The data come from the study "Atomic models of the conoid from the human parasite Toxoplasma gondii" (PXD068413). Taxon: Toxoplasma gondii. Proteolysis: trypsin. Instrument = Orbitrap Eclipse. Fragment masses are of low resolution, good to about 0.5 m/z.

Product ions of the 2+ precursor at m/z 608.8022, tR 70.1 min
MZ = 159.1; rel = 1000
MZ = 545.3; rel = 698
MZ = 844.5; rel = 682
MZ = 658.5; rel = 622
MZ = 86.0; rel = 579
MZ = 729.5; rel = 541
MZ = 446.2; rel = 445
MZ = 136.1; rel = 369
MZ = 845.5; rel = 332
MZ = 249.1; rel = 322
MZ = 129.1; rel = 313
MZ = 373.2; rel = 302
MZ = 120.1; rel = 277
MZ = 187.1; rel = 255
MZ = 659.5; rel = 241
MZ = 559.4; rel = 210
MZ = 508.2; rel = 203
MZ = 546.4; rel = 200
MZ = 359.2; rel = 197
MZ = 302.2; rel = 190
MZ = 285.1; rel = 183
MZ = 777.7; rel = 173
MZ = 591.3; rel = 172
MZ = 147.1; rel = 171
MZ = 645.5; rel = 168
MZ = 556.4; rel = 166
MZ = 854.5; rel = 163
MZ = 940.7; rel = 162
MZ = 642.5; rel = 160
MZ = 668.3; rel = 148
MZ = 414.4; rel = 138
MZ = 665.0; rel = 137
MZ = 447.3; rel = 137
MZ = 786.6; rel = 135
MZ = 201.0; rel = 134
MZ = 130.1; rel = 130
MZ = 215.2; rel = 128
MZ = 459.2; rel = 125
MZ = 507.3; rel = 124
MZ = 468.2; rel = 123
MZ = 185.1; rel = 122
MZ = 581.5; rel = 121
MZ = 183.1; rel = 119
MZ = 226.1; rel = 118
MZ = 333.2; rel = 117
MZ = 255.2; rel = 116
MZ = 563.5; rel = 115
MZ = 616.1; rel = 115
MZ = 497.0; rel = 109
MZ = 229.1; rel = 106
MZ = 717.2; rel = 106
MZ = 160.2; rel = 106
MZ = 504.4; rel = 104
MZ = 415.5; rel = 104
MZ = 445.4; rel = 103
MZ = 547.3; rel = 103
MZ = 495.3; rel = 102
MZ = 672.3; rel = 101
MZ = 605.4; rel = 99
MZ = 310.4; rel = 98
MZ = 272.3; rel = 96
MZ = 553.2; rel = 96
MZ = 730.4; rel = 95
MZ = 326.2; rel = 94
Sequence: DAWDALVSSPR, probability 99%
Theoretical neutral mass: 1215.5884 Da
Cleavages seen: 8 of 10
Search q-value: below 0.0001
From protein: Uncharacterized protein (TGME49_269290, S8GIN8)
Protein's organism: Toxoplasma gondii
Precursor neutral mass: 1215.590 Da
Annotated peaks: 86.0 immonium L/I, 187.1 b2, 255.2 y2-NH3, 272.3 y2, 359.2 y3, 373.2 b3, 446.2 y4, 447.3 y4 13C, 545.3 y5, 546.4 y5 13C, 559.4 b5, 658.5 y6, 659.5 y6 13C, 672.3 b6, 729.5 y7, 730.4 y7 13C, 844.5 y8, 845.5 y8 13C